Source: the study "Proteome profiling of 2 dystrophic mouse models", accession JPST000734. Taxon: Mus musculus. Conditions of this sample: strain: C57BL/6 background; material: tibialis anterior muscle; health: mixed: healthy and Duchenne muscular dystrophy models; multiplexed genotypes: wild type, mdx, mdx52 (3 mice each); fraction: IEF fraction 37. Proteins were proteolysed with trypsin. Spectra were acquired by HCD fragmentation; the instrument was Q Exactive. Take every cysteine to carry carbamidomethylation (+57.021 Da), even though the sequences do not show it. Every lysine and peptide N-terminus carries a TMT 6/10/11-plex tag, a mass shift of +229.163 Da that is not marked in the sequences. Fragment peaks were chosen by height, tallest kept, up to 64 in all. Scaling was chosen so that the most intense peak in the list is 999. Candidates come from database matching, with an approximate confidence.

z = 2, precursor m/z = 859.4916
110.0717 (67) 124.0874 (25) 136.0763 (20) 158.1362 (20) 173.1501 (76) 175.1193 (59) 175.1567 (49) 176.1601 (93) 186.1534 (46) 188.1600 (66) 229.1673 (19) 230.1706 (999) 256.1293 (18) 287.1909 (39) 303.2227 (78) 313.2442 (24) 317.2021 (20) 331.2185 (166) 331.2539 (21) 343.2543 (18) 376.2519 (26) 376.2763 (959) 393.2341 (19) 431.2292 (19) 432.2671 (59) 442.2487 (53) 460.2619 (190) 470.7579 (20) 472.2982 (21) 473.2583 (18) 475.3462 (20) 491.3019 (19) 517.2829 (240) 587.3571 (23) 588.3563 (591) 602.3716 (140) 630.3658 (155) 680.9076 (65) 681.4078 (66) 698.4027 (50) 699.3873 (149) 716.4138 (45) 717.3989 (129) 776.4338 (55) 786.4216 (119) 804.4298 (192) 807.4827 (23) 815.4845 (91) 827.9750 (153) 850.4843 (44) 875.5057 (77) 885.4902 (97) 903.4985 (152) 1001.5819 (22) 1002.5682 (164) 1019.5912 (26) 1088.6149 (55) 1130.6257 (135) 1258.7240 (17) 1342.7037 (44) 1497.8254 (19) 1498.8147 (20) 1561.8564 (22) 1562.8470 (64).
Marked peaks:
376.2763  y1
491.3019  y2
588.3563  y3
716.4138  y4
815.4845  y5
1001.5819  y7
1088.6149  y8
1258.7240  y10
331.2185  b1
460.2619  b2
517.2829  b3
630.3658  b4
717.3989  b5
804.4298  b6
903.4985  b7
1002.5682  b8
1130.6257  b9
1342.7037  b11
698.4027  y4-H2O
442.2487  b2-H2O
699.3873  b5-H2O
786.4216  b6-H2O
885.4902  b7-H2O
303.2227  a1
432.2671  a2
602.3716  a4
776.4338  a6
875.5057  a7
850.4843  p-H2O++
230.1706  intact tag
Peptide: TEGISSVVQPDK
Confidence: very strong, 99%
Lower-ranked matches: none
Modified residues: only the fixed ones | Theoretical neutral mass: 1716.9664 Da | Intensity explained: 80% | Protein: Tropomodulin-4 (Tmod4, Q9JLH8) | Taxon: Mus musculus | Precursor neutral mass: 1716.969 Da